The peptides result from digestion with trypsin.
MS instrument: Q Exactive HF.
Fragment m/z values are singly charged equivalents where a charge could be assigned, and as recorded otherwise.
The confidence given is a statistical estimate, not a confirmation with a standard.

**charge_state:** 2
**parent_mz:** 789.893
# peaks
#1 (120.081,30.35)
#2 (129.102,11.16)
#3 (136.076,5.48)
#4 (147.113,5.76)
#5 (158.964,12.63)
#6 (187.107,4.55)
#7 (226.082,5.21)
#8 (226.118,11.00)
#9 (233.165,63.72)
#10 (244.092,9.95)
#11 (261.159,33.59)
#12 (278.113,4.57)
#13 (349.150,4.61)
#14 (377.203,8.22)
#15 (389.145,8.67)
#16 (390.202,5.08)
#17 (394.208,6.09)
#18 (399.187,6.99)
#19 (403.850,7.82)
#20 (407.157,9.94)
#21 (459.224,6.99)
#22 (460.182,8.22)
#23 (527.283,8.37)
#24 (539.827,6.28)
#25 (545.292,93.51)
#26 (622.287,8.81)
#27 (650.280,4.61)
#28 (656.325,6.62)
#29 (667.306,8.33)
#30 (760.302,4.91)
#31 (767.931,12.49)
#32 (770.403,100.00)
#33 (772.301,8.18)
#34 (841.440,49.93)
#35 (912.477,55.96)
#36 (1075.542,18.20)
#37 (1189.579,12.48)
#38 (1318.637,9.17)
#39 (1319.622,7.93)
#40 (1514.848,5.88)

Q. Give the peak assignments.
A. imm(F) at 120.081 | y1-H2O at 129.102 | imm(Y) at 136.076 | y1 at 147.113 | internal EN-H2O at 226.082 | internal PQ at 226.118 | a2 at 233.165 | internal EN at 244.092 | b2 at 261.159 | internal NY at 278.113 | internal NYA at 349.150 | y3 at 377.203 | internal ENY-H2O at 389.145 | b3 at 390.202 | internal APQP at 394.208 | internal PATE at 399.187 | internal ENY at 407.157 | y5-H2O at 527.283 | y5 at 545.292 | b5-NH3 at 650.280 | y6-NH3 at 656.325 | b5 at 667.306 | y7 at 770.403 | y8 at 841.440 | y9 at 912.477 | y10 at 1075.542 | y11 at 1189.579 | y12 at 1318.637

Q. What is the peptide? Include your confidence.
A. FIENYAAPQPATEK [99%]

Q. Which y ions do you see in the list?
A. y1, y3, y5, y7, y8, y9, y10, y11 and y12.

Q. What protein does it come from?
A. Peptidyl-prolyl cis-trans isomerase (NVIE_012080, A0A060HPH9), residues 211 to 224.

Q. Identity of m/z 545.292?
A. The peak at m/z 545.292 is the ion y5, which here means the last 5 residues (PATEK), charge 1+.